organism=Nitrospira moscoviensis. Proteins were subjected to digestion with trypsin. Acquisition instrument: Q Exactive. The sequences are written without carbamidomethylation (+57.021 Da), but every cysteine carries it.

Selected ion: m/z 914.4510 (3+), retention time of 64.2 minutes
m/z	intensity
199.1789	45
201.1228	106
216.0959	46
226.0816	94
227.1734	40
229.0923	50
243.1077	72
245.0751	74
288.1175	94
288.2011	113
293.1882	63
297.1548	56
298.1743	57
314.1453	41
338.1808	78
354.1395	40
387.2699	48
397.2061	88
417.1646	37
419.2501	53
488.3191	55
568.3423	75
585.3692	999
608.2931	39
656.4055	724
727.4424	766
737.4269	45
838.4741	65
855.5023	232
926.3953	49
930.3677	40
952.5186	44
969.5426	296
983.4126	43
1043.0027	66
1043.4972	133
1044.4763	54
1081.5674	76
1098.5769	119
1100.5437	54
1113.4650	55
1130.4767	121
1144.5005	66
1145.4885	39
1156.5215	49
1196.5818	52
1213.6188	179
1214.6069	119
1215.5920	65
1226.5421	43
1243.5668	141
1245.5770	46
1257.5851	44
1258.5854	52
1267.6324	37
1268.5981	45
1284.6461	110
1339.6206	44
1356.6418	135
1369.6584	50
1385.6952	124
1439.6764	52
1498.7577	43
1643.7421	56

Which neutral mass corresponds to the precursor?
Multiplying (m/z − 1.00728) by 3 gives a neutral mass of 2740.331 Da.

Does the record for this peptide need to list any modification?
Modifications to report: none.

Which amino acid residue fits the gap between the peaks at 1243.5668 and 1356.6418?
Difference 113.0750, in line with leucine or isoleucine (L/I) (residue mass 113.0841).

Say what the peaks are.
199.1789: int LL-CO, 201.1228: b2, 216.0959: int TN, 227.1734: int LL, 229.0923: int NN, 243.1077: int NQ, 245.0751: int DE, 288.1175: int TAD, 288.2011: y2, 293.1882: y5++, 297.1548: b3-H2O, 298.1743: int PTV, 314.1453: int NQA, 387.2699: y3, 419.2501: y8-H2O++, 488.3191: y4, 568.3423: y5-NH3, 585.3692: y5, 656.4055: y6, 727.4424: y7, 838.4741: y8-NH3, 855.5023: y8, 926.3953: b9, 952.5186: y9-NH3, 969.5426: y9, 983.4126: b10, 1081.5674: y10-NH3, 1098.5769: y10, 1113.4650: b11-NH3, 1130.4767: b11, 1196.5818: y11-NH3, 1213.6188: y11, 1226.5421: b12-NH3, 1243.5668: b12, 1267.6324: y12-NH3, 1284.6461: y12, 1339.6206: b13-NH3, 1356.6418: b13, 1385.6952: y13, 1439.6764: b14-H2O, 1643.7421: b16

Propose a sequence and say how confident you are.
VTNNSSGEHGFLLTADENQAAPTVLR 0.99

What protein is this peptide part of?
EfeO-type cupredoxin-like domain-containing protein (NITMOv2_4492, A0A0K2GIV1), residues 86 to 111.

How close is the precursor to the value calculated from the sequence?
The calculated m/z comes out at 914.4545, for an error of -3.8 ppm.